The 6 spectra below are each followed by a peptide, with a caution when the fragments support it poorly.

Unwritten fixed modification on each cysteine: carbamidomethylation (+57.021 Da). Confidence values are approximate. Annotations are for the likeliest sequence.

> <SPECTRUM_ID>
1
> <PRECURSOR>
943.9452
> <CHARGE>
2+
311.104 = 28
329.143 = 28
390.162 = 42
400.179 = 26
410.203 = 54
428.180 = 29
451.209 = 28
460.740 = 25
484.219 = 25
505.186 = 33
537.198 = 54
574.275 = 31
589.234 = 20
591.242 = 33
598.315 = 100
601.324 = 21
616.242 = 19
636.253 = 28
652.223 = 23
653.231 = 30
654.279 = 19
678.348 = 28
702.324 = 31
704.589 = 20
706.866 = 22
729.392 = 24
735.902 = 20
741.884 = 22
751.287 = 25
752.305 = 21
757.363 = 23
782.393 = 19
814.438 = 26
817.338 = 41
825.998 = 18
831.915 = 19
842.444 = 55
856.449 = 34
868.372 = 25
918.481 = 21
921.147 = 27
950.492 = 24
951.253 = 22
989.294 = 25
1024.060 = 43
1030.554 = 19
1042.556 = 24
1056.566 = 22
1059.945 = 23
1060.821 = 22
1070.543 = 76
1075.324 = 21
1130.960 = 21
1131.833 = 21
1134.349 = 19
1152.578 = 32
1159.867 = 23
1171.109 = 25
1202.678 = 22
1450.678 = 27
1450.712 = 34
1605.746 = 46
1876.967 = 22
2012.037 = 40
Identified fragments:
428.180,y3
591.242,y4
598.315,b6
678.348,b7-NH3
817.338,y6
1070.543,b10
Proposed sequence: VVAVNDPFIDPEYM(ox)VY
Confidence: 90%
Competing matches: n/a
PTMs: oxidation on M14; Calculated mass: 1885.8808 Da; Share of listed intensity explained: 16%; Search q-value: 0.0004; Observed mass: 1885.876 Da; Order not shown by the fragments: V1-D6, P7-D10, P11-E12, M14-Y16

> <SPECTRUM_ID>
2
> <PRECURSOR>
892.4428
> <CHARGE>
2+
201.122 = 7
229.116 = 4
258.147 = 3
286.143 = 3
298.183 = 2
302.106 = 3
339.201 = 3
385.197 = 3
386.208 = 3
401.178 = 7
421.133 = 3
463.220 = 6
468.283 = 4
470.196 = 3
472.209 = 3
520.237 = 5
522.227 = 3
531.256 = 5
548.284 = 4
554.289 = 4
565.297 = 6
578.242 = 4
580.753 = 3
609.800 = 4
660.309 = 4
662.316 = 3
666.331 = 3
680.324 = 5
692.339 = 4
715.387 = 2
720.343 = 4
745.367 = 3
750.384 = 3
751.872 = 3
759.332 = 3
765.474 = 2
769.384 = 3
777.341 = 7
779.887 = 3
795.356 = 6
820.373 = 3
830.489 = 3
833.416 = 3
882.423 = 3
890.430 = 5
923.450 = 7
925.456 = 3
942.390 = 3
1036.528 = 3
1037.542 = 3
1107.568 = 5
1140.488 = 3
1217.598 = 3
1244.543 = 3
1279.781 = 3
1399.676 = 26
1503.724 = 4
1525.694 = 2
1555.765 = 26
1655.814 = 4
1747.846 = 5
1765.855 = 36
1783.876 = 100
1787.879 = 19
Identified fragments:
201.122,a2
229.116,b2
258.147,a3
286.143,b3
421.133,int DSW(diox)
463.220,int VYEA
554.289,y9++
565.297,y4
609.800,y10-H2O++
662.316,y5-H2O
680.324,y5
769.384,y13-H2O++
777.341,y6-H2O
795.356,y6
923.450,y7
1036.528,y8
1107.568,y9
1399.676,y11
1555.765,y13
1783.876,p
Proposed sequence: EVGVYEALKDDSW(diox)LK
Confidence: 85%
Competing matches: something unlisted [15%]
PTMs: dioxidation on W13; Calculated mass: 1782.8676 Da; Share of listed intensity explained: 54%; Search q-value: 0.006; Observed mass: 1782.871 Da; Order not shown by the fragments: E1-V2, Y5-E6, S12-K15

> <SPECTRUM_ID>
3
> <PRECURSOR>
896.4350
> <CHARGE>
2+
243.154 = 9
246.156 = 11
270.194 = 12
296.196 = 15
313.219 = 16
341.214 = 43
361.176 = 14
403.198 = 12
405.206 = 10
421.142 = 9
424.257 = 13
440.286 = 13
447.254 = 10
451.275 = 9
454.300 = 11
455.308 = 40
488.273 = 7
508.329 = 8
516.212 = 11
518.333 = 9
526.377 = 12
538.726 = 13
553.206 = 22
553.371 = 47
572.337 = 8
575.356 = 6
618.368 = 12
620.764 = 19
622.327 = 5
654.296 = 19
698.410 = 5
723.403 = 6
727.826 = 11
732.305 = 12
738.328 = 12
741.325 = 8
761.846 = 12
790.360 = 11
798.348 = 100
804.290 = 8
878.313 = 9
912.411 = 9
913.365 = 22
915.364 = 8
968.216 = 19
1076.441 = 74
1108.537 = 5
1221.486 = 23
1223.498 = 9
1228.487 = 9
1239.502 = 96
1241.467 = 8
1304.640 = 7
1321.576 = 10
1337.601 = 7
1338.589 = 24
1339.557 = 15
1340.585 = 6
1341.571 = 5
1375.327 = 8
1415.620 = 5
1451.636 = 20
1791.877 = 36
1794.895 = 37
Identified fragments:
246.156,y2
341.214,b4
454.300,b5
538.726,y9++
553.371,b6
741.325,y6
761.846,y13++
790.360,y14++
798.348,y7
913.365,y8
1076.441,y9
1221.486,y10-H2O
1239.502,y10
1338.589,y11
1451.636,y12
Proposed sequence: LVGAIVYYDGQHN(deam)DAR
Confidence: 90%
Competing matches: LVGAIVYYDGQ(deam)HNDAR [5%]
Too few site-determining ions to place the modification firmly.
PTMs: deamidation on N13; Calculated mass: 1790.8588 Da; Share of listed intensity explained: 47%; Observed mass: 1790.855 Da; Order not shown by the fragments: L1-V2, Q11-D14, A15-R16

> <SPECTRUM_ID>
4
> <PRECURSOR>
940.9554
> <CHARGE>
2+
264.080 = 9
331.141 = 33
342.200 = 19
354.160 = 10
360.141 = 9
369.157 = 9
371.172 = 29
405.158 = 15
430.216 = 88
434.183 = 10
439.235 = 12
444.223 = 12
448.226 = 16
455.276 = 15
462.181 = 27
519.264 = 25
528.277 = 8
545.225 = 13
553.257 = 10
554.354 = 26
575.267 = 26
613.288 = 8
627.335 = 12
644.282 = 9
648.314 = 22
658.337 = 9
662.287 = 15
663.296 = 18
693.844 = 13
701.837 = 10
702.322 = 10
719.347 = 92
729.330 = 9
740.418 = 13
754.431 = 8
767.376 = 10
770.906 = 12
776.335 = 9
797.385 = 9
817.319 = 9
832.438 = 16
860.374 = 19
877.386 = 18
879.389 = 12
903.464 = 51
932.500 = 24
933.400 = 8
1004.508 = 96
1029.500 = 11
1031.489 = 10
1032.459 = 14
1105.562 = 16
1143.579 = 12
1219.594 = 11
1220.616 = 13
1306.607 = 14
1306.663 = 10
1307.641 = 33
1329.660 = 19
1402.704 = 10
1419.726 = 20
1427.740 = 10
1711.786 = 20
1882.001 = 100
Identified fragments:
331.141,b3
405.158,int CML
430.216,y3-H2O
448.226,y3
462.181,b4
519.264,y4
575.267,b5
644.282,b6-H2O
648.314,y5
702.322,y6-NH3
719.347,y6
767.376,y14-NH3++
776.335,b7
832.438,y7
860.374,b8-NH3
877.386,b8
903.464,y8
1004.508,y9
1032.459,b10-NH3
1105.562,y10
1219.594,y11
1306.663,y12
1402.704,y13-NH3
1419.726,y13
Proposed sequence: AVCMLSNTTAIAEAW(ox)AR
Confidence: 70%
Competing matches: something unlisted [30%]
Observed mass: 1879.896 Da

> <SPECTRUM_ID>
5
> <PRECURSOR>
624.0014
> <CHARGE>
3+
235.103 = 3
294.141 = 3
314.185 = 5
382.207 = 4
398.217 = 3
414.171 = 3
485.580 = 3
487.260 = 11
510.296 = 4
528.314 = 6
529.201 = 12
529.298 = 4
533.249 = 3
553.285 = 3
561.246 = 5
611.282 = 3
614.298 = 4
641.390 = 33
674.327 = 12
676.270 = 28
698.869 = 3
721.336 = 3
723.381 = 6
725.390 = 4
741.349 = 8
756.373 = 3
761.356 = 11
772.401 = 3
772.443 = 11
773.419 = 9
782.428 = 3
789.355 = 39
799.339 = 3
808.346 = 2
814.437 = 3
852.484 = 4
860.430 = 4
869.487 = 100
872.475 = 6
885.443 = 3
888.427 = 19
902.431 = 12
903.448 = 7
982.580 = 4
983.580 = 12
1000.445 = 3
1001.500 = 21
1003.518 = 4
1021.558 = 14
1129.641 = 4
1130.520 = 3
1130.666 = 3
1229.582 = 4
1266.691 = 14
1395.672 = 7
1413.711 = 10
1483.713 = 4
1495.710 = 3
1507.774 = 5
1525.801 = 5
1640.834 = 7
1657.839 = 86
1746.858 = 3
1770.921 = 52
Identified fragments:
382.207,int QT(-h2o)VA
398.217,int HFL
510.296,y5-H2O
528.314,y5
529.201,int DFEH
553.285,y14+++
561.246,int FEHF
641.390,y6
741.349,b6
772.443,y7
860.430,a7
869.487,y8
888.427,b7
982.580,y9
1001.500,b8
1129.641,y10
1229.582,b10
1266.691,y11
1525.801,y13-NH3
1640.834,y14-NH3
1657.839,y14
1770.921,y15
Proposed sequence: VLDFEHFLPMLQT(-h2o)VAK
Confidence: 80%
Competing matches: something unlisted [20%]
Observed mass: 1868.982 Da

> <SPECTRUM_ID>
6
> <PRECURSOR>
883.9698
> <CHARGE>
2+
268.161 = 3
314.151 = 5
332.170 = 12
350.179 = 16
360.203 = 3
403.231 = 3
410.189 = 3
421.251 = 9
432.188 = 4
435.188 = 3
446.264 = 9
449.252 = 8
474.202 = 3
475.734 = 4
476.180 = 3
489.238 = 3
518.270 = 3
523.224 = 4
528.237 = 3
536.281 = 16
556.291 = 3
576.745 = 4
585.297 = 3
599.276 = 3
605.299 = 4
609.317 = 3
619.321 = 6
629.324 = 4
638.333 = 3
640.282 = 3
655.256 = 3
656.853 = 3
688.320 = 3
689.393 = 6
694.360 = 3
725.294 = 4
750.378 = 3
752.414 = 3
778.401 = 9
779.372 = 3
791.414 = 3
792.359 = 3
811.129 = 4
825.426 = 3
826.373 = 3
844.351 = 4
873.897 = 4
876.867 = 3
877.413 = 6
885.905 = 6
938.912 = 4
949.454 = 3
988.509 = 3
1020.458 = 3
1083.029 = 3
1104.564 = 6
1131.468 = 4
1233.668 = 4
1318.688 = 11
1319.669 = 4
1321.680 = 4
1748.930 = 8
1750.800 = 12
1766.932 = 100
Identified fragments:
332.170,b3-H2O
350.179,b3
446.264,y4
449.252,b4
518.270,b5-H2O
536.281,b5
619.321,b6-H2O
694.360,b7
1318.688,y14
1321.680,b14
1766.932,p
Proposed sequence: (+26)-VSHVSTGGGASLELLEGK
Confidence: 40%
Competing matches: something unlisted [60%]
Observed mass: 1765.925 Da

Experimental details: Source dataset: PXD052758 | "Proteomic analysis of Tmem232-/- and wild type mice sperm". The sample originates from Mus musculus. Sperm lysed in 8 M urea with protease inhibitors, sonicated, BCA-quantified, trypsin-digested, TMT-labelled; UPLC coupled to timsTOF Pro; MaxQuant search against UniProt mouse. The peptides come from proteins digested with trypsin. The instrument was timsTOF Pro. Where isotope peaks gave a fragment's charge, it was converted to its singly charged m/z.